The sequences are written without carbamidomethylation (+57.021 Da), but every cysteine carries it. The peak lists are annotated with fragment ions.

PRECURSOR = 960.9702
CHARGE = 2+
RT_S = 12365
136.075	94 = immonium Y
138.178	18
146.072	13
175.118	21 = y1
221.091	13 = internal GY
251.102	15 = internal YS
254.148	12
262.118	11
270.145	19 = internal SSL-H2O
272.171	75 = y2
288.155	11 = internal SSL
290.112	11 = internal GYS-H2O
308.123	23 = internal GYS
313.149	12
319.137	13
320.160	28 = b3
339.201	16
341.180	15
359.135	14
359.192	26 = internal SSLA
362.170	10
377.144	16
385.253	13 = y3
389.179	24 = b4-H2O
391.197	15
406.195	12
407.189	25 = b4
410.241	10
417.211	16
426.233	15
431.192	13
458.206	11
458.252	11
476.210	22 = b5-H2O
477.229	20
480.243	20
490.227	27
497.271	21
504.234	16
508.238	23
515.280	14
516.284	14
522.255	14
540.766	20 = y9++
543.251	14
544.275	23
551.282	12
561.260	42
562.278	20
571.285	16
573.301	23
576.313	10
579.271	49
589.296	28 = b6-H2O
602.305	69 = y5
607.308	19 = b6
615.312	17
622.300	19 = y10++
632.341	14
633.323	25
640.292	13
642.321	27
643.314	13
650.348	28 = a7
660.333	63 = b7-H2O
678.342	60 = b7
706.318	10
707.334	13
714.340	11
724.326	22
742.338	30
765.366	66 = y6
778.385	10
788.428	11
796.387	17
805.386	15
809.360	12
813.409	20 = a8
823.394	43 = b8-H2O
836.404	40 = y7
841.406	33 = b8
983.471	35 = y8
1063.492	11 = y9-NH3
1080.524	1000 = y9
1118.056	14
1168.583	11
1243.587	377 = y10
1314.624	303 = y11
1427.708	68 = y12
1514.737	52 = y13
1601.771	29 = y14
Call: VGYSSLAYPFAYGCIPR 99%
PTMs: only the fixed ones | Elemental formula: C90H129N21O24S | Matched intensity: 75% | Bonds covered: 13 of 16 | Precursor neutral mass: 1919.926 Da | Order taken from the database: V1-Y3, G13-C14

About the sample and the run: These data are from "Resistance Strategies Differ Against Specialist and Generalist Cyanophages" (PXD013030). The sample: organism: Synechococcus; treatment: cyanophage infection. The peptides result from digestion with trypsin. Precursors were fragmented using HCD; instrument: Q Exactive.